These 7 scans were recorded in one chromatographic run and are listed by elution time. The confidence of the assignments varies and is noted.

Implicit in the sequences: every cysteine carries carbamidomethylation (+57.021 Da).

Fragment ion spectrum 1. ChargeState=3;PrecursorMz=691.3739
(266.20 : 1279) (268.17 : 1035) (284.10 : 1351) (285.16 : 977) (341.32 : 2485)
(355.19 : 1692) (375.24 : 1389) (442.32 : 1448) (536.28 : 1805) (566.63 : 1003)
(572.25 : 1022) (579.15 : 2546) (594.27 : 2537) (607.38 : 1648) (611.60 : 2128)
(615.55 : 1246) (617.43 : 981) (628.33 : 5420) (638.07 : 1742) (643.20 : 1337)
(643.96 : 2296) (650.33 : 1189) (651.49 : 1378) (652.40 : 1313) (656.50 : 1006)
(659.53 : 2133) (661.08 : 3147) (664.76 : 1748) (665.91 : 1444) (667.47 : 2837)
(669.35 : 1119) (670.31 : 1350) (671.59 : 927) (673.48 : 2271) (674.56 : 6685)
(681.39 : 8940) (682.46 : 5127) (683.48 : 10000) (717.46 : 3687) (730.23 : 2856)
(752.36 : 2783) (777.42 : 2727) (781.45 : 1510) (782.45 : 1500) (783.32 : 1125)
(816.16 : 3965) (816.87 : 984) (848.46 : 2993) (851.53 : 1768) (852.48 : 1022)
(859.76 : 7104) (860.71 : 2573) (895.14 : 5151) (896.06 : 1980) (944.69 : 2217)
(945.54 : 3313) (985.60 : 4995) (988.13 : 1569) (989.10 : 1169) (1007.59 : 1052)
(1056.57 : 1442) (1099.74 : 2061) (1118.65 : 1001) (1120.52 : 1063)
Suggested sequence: PSVASGDAIRPAVVAPGHGTGR, secure, 99%
Modified residues: none
Calculated mass: 2071.0923 Da
Precursor error: +3.7 ppm
Share of listed intensity explained: 38%
Observed mass: 2071.100 Da
Cleavage: one end was not made by the enzyme
Peak annotations: 266.20 = b3-H2O+, 284.10 = b3+, 341.32 = y7++ or y11+++, 355.19 = b4+, 442.32 = b5+, 611.60 = b13++, 638.07 = y13++, 661.08 = b14++, 681.39 = y7+, 682.46 = y7+ 13C, 730.23 = y15++, 752.36 = y8+, 816.16 = y17++, 851.53 = y9+, 852.48 = y9+ 13C, 859.76 = y18++, 895.14 = y19++, 944.69 = y20++, 988.13 = y21++, 1118.65 = y12+

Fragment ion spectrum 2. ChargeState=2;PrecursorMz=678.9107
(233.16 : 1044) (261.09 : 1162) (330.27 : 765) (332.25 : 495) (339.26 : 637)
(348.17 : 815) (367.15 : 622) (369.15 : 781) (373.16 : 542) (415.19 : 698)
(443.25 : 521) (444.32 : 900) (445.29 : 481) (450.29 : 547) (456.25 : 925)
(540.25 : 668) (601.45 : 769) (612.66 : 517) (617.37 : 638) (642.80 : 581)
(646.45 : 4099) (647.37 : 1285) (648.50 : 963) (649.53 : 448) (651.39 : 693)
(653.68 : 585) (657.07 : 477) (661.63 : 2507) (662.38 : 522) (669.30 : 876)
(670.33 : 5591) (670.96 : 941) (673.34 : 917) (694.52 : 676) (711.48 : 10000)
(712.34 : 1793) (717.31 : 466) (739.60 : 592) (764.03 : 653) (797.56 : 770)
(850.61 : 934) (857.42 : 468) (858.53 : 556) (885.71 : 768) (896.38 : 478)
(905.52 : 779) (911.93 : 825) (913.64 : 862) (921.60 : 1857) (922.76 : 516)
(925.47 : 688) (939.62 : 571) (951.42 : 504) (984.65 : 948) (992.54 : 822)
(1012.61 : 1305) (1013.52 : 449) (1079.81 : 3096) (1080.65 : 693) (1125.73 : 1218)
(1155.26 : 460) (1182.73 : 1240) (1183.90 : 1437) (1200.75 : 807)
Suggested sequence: FLSAARPGIVIGR, secure, 99%
Modified residues: none
Calculated mass: 1355.8038 Da
Precursor error: +2.3 ppm
Share of listed intensity explained: 54%
Protein's organism: Cutibacterium granulosum
Observed mass: 1355.807 Da
Cleavage: one end was not made by the enzyme
Peak annotations: 233.16 = a2+, 261.09 = b2+, 330.27 = b3-H2O+, 348.17 = b3+, 444.32 = y4+, 646.45 = b6+, 647.37 = b6+ 13C, 670.33 = precursor-H2O++, 694.52 = y7-NH3+, 711.48 = y7+, 712.34 = y7+ 13C, 850.61 = y8-NH3+, 913.64 = b9+, 921.60 = y9-NH3+, 922.76 = y9-NH3+ 13C, 984.65 = a10+, 992.54 = y10-NH3+, 1012.61 = b10+, 1013.52 = b10+ 13C, 1125.73 = b11+, 1182.73 = b12+

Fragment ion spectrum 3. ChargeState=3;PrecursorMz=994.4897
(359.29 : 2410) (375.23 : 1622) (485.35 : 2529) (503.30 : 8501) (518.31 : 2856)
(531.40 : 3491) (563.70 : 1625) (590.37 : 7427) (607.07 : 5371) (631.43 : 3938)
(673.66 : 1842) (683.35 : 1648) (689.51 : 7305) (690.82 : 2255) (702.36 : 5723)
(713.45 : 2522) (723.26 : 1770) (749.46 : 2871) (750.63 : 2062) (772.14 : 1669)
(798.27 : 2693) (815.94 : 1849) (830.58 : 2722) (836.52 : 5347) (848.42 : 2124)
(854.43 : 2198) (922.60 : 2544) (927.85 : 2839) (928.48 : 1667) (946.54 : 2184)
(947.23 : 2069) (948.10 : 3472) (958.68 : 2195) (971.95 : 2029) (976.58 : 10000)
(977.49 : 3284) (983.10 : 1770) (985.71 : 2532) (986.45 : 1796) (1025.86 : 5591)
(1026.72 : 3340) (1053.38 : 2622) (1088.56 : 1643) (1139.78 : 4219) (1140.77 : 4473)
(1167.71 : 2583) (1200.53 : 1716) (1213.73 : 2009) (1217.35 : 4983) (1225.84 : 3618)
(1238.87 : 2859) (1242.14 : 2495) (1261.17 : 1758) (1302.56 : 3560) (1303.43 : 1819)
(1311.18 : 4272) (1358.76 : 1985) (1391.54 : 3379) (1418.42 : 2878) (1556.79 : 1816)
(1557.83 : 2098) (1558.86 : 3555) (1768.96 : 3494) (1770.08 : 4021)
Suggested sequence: no reliable match
Observed mass: 2980.447 Da

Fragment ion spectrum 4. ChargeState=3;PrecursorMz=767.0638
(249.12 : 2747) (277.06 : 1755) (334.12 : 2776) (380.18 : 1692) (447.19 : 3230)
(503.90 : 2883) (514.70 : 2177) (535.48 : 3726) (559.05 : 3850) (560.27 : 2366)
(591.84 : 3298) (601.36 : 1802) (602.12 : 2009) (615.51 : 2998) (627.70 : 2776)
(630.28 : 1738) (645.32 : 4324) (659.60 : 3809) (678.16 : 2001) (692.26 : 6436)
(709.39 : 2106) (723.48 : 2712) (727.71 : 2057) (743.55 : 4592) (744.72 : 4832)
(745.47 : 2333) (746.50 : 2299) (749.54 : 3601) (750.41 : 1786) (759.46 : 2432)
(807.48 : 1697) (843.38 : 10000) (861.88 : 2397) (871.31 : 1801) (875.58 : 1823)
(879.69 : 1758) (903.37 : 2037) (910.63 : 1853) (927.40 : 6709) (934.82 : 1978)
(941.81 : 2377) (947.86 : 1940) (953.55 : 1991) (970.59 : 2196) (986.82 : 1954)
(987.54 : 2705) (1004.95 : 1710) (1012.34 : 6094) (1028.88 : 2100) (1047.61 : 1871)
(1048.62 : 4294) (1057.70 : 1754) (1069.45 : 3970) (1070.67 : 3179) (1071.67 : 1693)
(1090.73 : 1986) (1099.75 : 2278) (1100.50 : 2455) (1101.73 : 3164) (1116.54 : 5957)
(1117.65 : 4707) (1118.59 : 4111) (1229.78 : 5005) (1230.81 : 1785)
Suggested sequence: ALQAEDDGAVVLPFLNPAGTDGK as its M+1 isotope, probable, 90%
Modified residues: none
Calculated mass: 2297.1539 Da
Share of listed intensity explained: 28%
Observed mass: 2298.170 Da (M+1 peak)
Peak annotations: 380.18 = y8++, 535.48 = b11++, 559.05 = y11++, 591.84 = b12++, 615.51 = y12++, 645.32 = y7+, 743.55 = b7+, 759.46 = y8+, 871.31 = b9+, 970.59 = b10+, 1057.70 = y21++, 1069.45 = b11+, 1116.54 = y11+, 1117.65 = y11+ 13C, 1229.78 = y12+, 1230.81 = y12+ 13C

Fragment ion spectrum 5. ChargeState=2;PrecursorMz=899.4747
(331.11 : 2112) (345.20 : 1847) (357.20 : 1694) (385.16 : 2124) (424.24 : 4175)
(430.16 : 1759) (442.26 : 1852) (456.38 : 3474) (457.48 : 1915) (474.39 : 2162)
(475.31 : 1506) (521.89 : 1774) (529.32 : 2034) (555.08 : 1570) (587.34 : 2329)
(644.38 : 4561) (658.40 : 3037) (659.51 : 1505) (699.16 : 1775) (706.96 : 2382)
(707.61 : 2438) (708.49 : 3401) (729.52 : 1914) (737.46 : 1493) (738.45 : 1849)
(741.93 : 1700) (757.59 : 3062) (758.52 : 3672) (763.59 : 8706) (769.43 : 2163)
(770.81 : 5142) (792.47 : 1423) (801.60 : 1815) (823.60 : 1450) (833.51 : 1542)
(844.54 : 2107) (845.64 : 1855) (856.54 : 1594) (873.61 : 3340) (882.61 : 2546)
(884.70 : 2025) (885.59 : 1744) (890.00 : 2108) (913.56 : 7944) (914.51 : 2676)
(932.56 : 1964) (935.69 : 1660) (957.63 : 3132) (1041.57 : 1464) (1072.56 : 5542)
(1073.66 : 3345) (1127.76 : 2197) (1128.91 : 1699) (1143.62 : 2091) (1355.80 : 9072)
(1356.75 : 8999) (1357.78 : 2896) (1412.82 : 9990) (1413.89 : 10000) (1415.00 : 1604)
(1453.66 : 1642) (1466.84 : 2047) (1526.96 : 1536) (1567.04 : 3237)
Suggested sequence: GTLLGPDADLDAALEGLR as its M+1 isotope, secure, 99%
Modified residues: none
Calculated mass: 1795.9316 Da
Share of listed intensity explained: 48%
Protein's organism: Cutibacterium granulosum
Observed mass: 1796.935 Da (M+1 peak)
Peak annotations: 345.20 = y3+, 357.20 = a4+, 385.16 = b4+, 424.24 = b5-H2O+, 442.26 = b5+, 474.39 = y4+, 587.34 = y5+, 658.40 = y6+, 659.51 = y6+ 13C, 706.96 = y14++, 729.52 = y7+, 763.59 = y15++, 844.54 = y8+, 890.00 = precursor-H2O++, 957.63 = y9+, 1072.56 = y10+, 1073.66 = y10+ 13C, 1143.62 = y11+, 1355.80 = y13+, 1356.75 = y13+ 13C, 1412.82 = y14+, 1413.89 = y14+ 13C

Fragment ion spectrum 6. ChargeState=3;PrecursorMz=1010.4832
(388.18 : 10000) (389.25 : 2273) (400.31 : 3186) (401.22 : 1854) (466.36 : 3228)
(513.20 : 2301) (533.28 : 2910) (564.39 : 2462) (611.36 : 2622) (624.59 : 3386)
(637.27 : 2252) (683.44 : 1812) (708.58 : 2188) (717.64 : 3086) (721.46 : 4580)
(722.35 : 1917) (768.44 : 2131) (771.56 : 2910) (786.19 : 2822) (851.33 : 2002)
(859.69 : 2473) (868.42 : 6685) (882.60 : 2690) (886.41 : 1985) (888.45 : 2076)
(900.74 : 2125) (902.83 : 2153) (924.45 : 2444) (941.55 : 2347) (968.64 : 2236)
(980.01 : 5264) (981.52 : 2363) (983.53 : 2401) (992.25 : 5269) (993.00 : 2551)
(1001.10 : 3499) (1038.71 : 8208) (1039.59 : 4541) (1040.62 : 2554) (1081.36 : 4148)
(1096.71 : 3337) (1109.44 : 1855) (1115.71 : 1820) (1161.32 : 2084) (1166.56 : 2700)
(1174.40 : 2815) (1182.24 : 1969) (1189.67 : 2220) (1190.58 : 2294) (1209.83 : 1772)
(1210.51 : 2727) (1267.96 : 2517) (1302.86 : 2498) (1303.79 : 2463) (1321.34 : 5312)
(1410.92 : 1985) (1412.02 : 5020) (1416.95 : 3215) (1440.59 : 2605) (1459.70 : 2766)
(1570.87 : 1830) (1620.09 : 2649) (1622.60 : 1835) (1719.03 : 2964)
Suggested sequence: VPEVADAWLDSGSMPFAQWGYPHVPGSK as its M+1 isotope, probable, 95%
Modified residues: none
Calculated mass: 3027.4225 Da
Share of listed intensity explained: 37%
Protein's organism: Cutibacterium granulosum
Observed mass: 3028.428 Da (M+1 peak)
Peak annotations: 388.18 = y4+, 389.25 = y4+ 13C, 564.39 = y10++, 611.36 = b6+, 624.59 = y6+, 683.44 = y19+++, 721.46 = y7+, 722.35 = y7+ 13C, 786.19 = y14++, 868.42 = b8+, 924.45 = y9-NH3+, 941.55 = y9+, 981.52 = b9+, 1081.36 = y20++, 1096.71 = b10+, 1174.40 = y21++, 1209.83 = y22++, 1302.86 = y24++, 1321.34 = b24++, 1416.95 = y26++, 1570.87 = y14+

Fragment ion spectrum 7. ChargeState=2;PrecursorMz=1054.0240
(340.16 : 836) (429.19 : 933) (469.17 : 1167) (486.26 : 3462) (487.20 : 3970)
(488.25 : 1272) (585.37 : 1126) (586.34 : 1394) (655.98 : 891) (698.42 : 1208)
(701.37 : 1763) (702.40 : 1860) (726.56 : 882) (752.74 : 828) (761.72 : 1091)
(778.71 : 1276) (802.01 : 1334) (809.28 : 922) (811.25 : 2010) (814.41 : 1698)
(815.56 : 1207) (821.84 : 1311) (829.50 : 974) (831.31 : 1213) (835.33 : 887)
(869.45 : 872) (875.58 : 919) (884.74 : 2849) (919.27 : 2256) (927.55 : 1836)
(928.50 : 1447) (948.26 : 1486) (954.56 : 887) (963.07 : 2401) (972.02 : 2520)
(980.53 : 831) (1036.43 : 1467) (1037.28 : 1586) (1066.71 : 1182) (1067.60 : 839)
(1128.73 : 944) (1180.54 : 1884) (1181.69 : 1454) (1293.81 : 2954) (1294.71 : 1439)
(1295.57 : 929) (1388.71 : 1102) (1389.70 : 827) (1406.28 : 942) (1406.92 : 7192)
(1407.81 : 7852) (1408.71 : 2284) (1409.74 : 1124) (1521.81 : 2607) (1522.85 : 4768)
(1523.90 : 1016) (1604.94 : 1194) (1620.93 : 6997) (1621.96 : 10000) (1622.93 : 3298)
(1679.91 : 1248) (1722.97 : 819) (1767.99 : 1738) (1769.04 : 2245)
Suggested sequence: LVTDGTDNHINLLDVFSSF, secure, 99%
Modified residues: none
Calculated mass: 2106.0269 Da
Precursor error: +3.1 ppm
Share of listed intensity explained: 61%
Protein's organism: Cutibacterium granulosum
Observed mass: 2106.033 Da
Cleavage: one end was not made by the enzyme
Peak annotations: 340.16 = y3+, 429.19 = b4+, 486.26 = b5+, 487.20 = y4+, 488.25 = y4+ 13C, 586.34 = y5+, 701.37 = y6+, 702.40 = b7+, 814.41 = y7+, 884.74 = b16++, 927.55 = y8+, 948.26 = y17++, 1066.71 = b10+, 1067.60 = b10+ 13C, 1180.54 = b11+, 1181.69 = b11+ 13C, 1293.81 = b12+, 1294.71 = b12+ 13C, 1388.71 = b13-H2O+ or y12-NH3+, 1406.92 = b13+, 1407.81 = b13+ 13C, 1521.81 = b14+, 1620.93 = b15+, 1621.96 = y14+, 1622.93 = y14+ 13C, 1767.99 = b16+, 1769.04 = b16+ 13C

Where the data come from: The sample under study is from Cutibacterium granulosum DSM 20700. Protein digestion was performed with trypsin. MS instrument: Orbitrap Fusion Lumos | fragmentation: CID. Fragment tolerance: 0.5 m/z.